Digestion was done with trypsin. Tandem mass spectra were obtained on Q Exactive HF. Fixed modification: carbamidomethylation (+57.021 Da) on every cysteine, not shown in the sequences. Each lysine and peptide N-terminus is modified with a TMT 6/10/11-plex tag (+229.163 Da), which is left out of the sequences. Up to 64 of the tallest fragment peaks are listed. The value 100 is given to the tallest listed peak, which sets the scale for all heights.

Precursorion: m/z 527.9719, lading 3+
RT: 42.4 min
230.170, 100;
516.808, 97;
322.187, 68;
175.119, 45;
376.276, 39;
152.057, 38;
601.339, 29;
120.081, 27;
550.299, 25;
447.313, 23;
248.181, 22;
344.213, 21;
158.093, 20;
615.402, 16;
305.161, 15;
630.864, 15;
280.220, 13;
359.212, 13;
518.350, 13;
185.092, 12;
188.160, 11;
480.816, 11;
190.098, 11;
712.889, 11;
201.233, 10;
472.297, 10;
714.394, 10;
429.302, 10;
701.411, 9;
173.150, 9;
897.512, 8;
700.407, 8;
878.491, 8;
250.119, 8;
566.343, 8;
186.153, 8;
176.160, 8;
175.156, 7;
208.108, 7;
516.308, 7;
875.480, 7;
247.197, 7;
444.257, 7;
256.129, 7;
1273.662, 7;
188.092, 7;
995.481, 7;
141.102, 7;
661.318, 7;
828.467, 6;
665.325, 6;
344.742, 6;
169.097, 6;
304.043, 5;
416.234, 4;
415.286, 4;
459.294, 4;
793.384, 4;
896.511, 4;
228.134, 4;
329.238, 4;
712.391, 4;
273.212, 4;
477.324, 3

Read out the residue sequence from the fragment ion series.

Charge 3+ and m/z 527.9719 put the neutral mass of the precursor at 1580.894 Da.

y-ion ladder, read starting at the C-terminus, from H2O plus a proton (19.018):
y1 175.119: +156.101 = R
y2 322.187: +147.068 = F
y4 550.299: +228.112 = a gap, perhaps D + L/I, or E + V, or M + P
y5 665.325: +115.026 = D
y6 793.384: +128.059 = Q
y8 995.481: +202.097 = a gap, perhaps A + M, or T + T
From the end of the y ladder to the whole peptide (MH+): 586.42 = K(+229.16) with the terminal +229.16

What the steps support is K{202.097}QD{228.112}FR; they leave the rest open.

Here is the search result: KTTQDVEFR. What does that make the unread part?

TT accounts for the 202.097 gap (calc. 202.095).
VE accounts for the 228.112 gap (calc. 228.111).
Its calculated mass is 1580.893 Da, and the precursor gives 1580.894.

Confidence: 0.99
Matched peaks:
175.12  y1
322.19  y2
550.30  y4
665.33  y5
793.38  y6
995.48  y8
344.74  b2^2
459.29  b4^2
516.81  b5^2
566.34  b6^2
630.86  b7^2
158.09  y1-17
305.16  y2-17
120.08  immonium F
230.17  whole tag